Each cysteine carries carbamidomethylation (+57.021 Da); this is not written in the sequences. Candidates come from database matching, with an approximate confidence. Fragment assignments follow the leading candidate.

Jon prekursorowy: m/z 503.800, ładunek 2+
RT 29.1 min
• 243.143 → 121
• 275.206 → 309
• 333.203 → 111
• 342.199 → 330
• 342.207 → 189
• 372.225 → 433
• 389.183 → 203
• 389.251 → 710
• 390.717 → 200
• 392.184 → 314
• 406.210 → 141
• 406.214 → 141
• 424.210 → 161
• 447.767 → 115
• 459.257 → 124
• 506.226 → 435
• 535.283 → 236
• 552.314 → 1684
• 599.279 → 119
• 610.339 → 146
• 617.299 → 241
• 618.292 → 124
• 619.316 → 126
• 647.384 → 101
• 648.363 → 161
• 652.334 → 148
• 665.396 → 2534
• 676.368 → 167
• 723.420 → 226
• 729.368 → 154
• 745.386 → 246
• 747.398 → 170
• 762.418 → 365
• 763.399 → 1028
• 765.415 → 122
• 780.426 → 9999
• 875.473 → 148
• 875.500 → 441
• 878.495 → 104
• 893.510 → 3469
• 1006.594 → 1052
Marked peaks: {"y2+": 275.206, "y3+": 389.251, "y4+": 552.314, "y5+": 665.396, "y5++": 333.203, "y6+": 780.426, "y6++": 390.717, "y7+": 893.510, "b3+": 342.199, "y3-NH3+": 372.225, "y4-NH3+": 535.283, "y6-H2O+": 762.418, "y6-NH3+": 763.399, "y7-H2O+": 875.500, "parent+": 1006.594, "NK internal": 243.143, "DLY internal": 392.184, "YNK internal": 406.210, "DLYN internal": 506.226}
Sequence: LLDLYNKK (99%)
Chemical formula: C47H79N11O13 | Theoretical neutral mass: 1005.5859 Da | Intensity explained: 87% | Bonds covered: 6 of 7 | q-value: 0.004 | From protein: Dipeptidyl-peptidase (D1632_14850, A0A3M7L9F0) | Residues: 613-620 | Precursor neutral mass: 1005.585 Da | Residues the ladder does not order: none

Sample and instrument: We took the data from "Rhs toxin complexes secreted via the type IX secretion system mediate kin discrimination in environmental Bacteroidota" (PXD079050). This sample is of Chryseobacterium nematophagum origin. Sample details: material: culture supernatant (secreted proteins); genotype: wild type; time: overnight culture; extract: TCA precipitation. The digest was prepared with trypsin. The peptides were measured on timsTOF HT.